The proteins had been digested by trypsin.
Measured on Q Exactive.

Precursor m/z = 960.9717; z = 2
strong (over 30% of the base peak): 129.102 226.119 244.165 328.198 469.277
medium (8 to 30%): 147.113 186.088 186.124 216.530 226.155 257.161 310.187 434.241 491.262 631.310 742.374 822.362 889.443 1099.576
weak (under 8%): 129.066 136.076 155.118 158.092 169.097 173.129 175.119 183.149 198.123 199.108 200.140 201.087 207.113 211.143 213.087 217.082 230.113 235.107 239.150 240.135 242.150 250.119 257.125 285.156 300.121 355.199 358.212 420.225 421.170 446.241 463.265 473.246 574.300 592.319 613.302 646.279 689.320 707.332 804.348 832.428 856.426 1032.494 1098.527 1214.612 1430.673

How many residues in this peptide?
18 residues long.

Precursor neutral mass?
The expression (m/z − 1.00728) × 2 evaluates to 1919.929 Da.

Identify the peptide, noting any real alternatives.
* AGKAYTDDPIFGTDPQPK | 99%

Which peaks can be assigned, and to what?
ion	m/z
y2	244.165
y4	469.277
y1-H2O	129.102
b4	328.198
PQ internal	226.119
y10	1099.576
b4-H2O	310.187
y2-H2O	226.155
GK internal	186.124
b3	257.161
b5	491.262
b8	822.362
y7	742.374
PIFGTD internal	631.310
y8	889.443
y1	147.113
imm(Y)	136.076
DP internal	213.087
FGTD internal	421.170
b3-H2O	239.150
a5	463.265
y3-NH3	355.199
b2	129.066
PQ-CO internal	198.123
PI-CO internal	183.149
b6-H2O	574.300
AY internal	235.107
b7	707.332
b8-H2O	804.348
GKAY internal	420.225
PI internal	211.143
y11	1214.612
y13	1430.673
b7-H2O	689.320
b5-H2O	473.246
b3-NH3	240.135
TD internal	217.082
AY-CO internal	207.113
PIF internal	358.212
b10	1032.494
KA internal	200.140

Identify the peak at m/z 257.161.
That peak, m/z 257.161, is b3: the first 3 residues (AGK), charge 1+.

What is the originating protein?
Extracellular metalloprotease (CC77DRAFT_1040447, A0A177DM86, Alternaria alternata), residues 237 to 254.